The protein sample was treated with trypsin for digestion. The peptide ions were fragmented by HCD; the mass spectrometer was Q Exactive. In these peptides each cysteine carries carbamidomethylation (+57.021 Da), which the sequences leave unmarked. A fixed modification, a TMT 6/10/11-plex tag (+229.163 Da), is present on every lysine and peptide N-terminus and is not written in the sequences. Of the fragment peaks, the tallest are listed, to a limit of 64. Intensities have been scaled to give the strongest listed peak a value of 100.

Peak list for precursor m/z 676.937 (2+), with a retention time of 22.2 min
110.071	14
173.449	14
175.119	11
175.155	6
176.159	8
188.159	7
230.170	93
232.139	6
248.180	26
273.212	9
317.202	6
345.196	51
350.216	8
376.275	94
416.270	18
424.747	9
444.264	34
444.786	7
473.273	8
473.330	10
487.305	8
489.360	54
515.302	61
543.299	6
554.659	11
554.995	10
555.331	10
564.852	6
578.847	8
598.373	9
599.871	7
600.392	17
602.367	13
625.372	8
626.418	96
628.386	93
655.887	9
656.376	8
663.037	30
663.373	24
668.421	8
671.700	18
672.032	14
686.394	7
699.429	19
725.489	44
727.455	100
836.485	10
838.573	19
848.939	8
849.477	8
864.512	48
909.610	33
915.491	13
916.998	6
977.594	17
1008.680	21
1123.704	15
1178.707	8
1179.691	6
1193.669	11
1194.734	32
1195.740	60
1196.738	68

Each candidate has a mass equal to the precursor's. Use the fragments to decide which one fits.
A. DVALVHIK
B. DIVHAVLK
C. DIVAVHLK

Candidate A.

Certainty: 99%
Labelled peaks: 727.455 is b_5; 626.418 is y_3; 376.275 is y_1; 230.170 is tag ion; 628.386 is b_4; 515.302 is b_3; 489.360 is y_2; 345.196 is b_1; 864.512 is b_6; 725.489 is y_4; 444.264 is b_2; 909.610 is y_6; 1008.680 is y_7; 838.573 is y_5; 416.270 is a_2; 977.594 is b_7; 600.392 is a_4; 110.071 is imm(H); 487.305 is a_3; 350.216 is LVH internal; 668.421 is parent-NH3++; 317.202 is a_1